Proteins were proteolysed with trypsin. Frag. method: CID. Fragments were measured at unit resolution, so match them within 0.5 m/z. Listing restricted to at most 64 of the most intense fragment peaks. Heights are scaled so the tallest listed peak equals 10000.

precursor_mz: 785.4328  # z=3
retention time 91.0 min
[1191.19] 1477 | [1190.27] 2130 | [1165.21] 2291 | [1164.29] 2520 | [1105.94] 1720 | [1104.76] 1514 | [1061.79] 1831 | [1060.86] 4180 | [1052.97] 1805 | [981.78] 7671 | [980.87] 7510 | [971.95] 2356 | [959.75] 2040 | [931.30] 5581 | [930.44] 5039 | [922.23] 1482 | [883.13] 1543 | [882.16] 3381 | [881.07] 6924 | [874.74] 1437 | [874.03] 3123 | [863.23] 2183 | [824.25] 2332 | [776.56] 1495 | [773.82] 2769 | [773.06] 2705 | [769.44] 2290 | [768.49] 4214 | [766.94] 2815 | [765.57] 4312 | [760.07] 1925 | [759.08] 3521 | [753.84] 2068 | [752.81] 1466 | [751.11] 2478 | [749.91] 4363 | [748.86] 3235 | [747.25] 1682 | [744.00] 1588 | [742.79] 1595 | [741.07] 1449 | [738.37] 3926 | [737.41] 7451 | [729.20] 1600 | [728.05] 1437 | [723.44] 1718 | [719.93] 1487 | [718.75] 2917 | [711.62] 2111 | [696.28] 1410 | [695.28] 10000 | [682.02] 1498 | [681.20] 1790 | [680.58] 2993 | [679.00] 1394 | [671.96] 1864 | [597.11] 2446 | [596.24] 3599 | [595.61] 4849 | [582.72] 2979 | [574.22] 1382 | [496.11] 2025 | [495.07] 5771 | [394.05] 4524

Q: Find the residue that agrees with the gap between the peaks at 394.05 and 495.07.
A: The residue matching the gap of 101.02 is threonine (T), residue mass 101.05.

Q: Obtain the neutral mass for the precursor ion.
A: 2353.277 Da, where the mass equals 3 times (m/z − 1.00728).

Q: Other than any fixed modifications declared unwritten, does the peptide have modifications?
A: Yes, this peptide has carbamidomethylation on C20.

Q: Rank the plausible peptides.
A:
#1 MTILHAISLLAPVLGSEITC(+57.02)SK (confidence 0.99)

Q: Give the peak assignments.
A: y3 at 394.05, y4 at 495.07, y7 at 824.25, y8 at 881.07, y11^2 at 595.61, b5 at 596.24, b11^2 at 582.72, b13^2 at 681.20, b17^2 at 874.03, b18^2 at 930.44, b19^2 at 980.87, b20^2 at 1060.86, b21^2 at 1104.76, y8-H2O at 863.23, b13-H2O^2 at 671.96, y6 or b14^2 at 737.41, y4 13C at 496.11, y8 13C at 882.16

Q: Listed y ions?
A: y3, y4, y7, y8 and y11.

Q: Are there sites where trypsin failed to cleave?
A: None.

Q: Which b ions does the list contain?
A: b5, b11, b13, b17, b18, b19, b20 and b21.

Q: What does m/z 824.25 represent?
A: The signal at m/z 824.25 corresponds to y7, namely the last 7 residues (SEITCSK), charge 1+.